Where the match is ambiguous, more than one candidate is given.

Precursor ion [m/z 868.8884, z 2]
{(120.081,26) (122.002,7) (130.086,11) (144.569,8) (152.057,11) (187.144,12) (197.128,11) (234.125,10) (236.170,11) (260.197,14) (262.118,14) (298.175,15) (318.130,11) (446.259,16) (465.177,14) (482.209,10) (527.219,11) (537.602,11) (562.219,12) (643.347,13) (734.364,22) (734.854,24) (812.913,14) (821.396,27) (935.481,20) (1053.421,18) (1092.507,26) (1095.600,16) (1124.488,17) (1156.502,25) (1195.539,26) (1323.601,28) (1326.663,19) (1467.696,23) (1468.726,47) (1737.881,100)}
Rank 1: FNYGVGMM[Oxidation]PYDADIK (50%); alternatively FNYGVGM[Oxidation]MPYDADIK (40%)
Too few site-determining ions to place the modification firmly.
Observed mass: 1735.762 Da
Matched peaks (first sequence): 260.197 [y2], 446.259 [y4], 821.396 [y7], 1156.502 [y10], 262.118 [b2], 482.209 [b4], 130.086 [y1-NH3], 1092.507 [y10-CH4SO], 465.177 [b4-NH3], 234.125 [a2], 120.081 [immonium F]

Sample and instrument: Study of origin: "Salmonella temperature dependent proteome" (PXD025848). Organism(s): Salmonella enterica subsp. enterica serovar Typhimurium str. 14028S. The study examines how Salmonella Typhimurium adapts its proteome to growth outside the host, combining nutrient-rich (LB) or minimal (PCN) medium with growth temperatures from 8 °C to 37 °C. Whole-cell lysates of wild-type cultures at late-log phase were analysed by label-free quantification, with three biological replicates per condition. Each lower temperature was compared with 37 °C in the same medium. Recorded for this sample: strain: 14028s (NCTC 12023); genotype: wild type; material: whole cell lysate; treatment: growth temperature 20 °C; medium: LB medium. Enzyme: trypsin. Data acquired on Q Exactive.